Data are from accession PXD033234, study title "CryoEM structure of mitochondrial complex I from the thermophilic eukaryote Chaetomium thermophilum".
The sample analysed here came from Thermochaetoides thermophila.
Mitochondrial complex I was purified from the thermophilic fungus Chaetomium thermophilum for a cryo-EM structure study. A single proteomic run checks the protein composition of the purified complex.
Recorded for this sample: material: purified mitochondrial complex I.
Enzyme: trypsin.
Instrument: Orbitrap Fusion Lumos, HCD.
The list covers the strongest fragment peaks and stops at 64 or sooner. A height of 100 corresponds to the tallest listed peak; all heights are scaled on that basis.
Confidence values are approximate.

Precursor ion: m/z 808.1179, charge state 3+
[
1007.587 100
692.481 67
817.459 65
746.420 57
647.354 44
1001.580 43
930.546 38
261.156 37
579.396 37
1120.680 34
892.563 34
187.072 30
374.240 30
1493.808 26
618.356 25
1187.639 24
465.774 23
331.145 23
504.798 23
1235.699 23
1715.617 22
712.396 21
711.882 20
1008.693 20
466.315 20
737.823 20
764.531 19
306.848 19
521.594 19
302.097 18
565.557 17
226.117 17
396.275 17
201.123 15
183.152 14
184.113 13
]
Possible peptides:
- RPLVIIAEDIDGEALAVC(+57.02)ILNK (0.99)
Molecular formula: C107H184N28O33S
Calculated monoisotopic mass: 2421.3301 Da
Error: +0.7 ppm
Explained intensity: 72%
Source protein: Mitochondrial heat shock protein 60-like protein (CTHT_0006080, G0RYB3)
Observed mass: 2421.332 Da
Stretches of unproven order: R1-V4, A7-E8, G12-E13, C18-I19, N21-K22
Fragment annotation: [(187.072, "GE internal"), (261.156, "y2"), (302.097, "DGE internal"), (331.145, "AVC(+57.02) internal"), (374.240, "y3"), (465.774, "y8 2+"), (466.315, "b4"), (579.396, "b5"), (618.356, "b11 2+"), (647.354, "y5"), (692.481, "b6"), (746.420, "y6"), (817.459, "y7"), (892.563, "b8"), (930.546, "y8"), (1001.580, "y9"), (1007.587, "b9"), (1120.680, "b10"), (1187.639, "y11"), (1235.699, "b11")]